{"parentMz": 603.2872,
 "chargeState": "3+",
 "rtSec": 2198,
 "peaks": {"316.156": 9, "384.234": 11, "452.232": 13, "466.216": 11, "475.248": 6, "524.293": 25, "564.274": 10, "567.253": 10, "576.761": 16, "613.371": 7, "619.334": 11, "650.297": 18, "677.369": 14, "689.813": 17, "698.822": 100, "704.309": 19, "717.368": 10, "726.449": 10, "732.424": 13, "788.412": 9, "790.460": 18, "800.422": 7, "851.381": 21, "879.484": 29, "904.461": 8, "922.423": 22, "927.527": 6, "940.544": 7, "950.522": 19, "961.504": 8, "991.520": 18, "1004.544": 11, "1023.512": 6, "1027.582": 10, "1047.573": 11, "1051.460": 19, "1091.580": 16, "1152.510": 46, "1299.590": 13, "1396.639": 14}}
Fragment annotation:
452.232 y3 +YNR
567.253 y4 +D
704.309 y5 +H
851.381 y6 +F
922.423 y7 +A
1051.460 y8 +E
1152.510 y9 +T
576.761 y9++
1299.590 y10 +F
650.297 y10++
1396.639 y11 +P
698.822 y11++
689.813 y11-H2O++
Proposed peptide: SGGPIPFTEAFHDYNR
Conf.: confident
Lower-ranked matches: none
Modifications: none
Intensity explained: 51%
Cleavages seen: 9 of 15
Measured neutral mass: 1806.840 Da
Termini: one end was not made by the enzyme
Residues whose order the peaks leave open: S1-I5, Y14-R16

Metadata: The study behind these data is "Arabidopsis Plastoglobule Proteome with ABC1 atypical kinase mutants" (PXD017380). The sample is from Arabidopsis thaliana. Conditions of this sample: strain: Col-0; time: 2.5 weeks growth; medium: soil, 16 hour photoperiod. The proteins underwent trypsin digestion. Source instrument: Q Exactive.